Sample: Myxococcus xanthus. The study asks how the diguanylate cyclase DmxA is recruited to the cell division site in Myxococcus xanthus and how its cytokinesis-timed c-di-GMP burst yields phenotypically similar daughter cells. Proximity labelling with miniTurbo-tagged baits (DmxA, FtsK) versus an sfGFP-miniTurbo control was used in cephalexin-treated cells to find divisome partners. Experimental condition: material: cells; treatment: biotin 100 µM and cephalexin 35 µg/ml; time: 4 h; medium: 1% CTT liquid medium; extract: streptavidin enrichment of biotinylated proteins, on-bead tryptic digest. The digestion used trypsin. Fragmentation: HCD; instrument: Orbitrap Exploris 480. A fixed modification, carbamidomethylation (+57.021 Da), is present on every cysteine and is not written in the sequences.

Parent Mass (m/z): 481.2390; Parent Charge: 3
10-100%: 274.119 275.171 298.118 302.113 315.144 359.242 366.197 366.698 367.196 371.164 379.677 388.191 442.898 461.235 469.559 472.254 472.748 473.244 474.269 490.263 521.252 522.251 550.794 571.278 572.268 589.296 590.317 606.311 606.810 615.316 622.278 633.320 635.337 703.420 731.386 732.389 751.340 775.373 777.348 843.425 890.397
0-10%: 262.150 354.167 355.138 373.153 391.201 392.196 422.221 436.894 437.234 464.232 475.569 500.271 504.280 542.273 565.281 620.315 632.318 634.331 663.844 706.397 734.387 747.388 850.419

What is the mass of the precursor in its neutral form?
In daltons, 1440.695, from (m/z − 1.00728) × 3.

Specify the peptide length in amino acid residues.
13 residues long.

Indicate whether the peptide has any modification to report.
The answer is no.

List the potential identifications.
DPETRPNSADALR
Certainty: firm

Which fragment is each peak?
y3 at 359.242, y8 2+ at 422.221, y12 3+ at 442.898, y4 at 474.269, parent-NH3 3+ at 475.569, y9 2+ at 500.271, y10 2+ at 550.794, y11-H2O 2+ at 606.311, y11-NH3 2+ at 606.810, y11 2+ at 615.316, y12 2+ at 663.844, y8 at 843.425
Probably co-isolated: ADWQGEGAK (2+), giving y3 at 275.171, b3 at 373.153, y5 at 461.235, y6 at 589.296, y7 at 775.373, y8 at 890.397